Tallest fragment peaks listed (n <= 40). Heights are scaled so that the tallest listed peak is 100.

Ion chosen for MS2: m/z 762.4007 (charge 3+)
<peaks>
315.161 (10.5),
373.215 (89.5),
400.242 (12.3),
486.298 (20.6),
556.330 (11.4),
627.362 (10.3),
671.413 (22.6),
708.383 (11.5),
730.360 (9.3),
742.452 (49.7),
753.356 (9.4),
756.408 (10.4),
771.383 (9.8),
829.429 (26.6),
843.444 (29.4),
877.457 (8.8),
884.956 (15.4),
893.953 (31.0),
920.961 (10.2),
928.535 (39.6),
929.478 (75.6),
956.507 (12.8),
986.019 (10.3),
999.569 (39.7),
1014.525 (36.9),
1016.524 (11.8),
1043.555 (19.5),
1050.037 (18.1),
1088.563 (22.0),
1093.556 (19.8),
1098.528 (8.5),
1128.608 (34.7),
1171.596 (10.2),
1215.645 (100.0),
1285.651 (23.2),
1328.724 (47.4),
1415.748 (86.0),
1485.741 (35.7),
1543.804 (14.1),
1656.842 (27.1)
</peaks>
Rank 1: VSAGLAENQSLSEAWAK[+57.0215]IPEK - 90%
PTMs: carbamidomethylation on K17 | Formula: C100H161N27O34 | Monoisotopic mass: 2284.1699 Da | Precursor mass error: +4.5 ppm | Intensity explained: 76% | Cleavages seen: 18 of 20 | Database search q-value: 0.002 | Species: Arabidopsis thaliana | Measured neutral mass: 2284.180 Da | Residues the ladder does not order: P19-K21
Peak annotations: y10+ 1215.645, y3+ 373.215, y12+ 1415.748, y16++ 929.478, y6+ 742.452, y11+ 1328.724, y8+ 999.569, y7+ 928.535, y18++ 1014.525, y9+ 1128.608, y15++ 893.953, y14++ 829.429, y5+ 671.413, y4+ 486.298, y20++ 1093.556, y19++ 1050.037, y15-H2O++ 884.956, y13+ 1543.804, y12++ 708.383, internal WAK[+57.0215]I 556.330, b4+ 315.161, precursor-H2O+++ 756.408, y17++ 986.019, y16-NH3++ 920.961

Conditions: Sample species: Arabidopsis thaliana. Sample conditions: strain: Col-0; time: 2.5 weeks growth; medium: soil, 16 hour photoperiod. Enzymatic digestion was performed using trypsin. Mass spectrometer used: Q Exactive.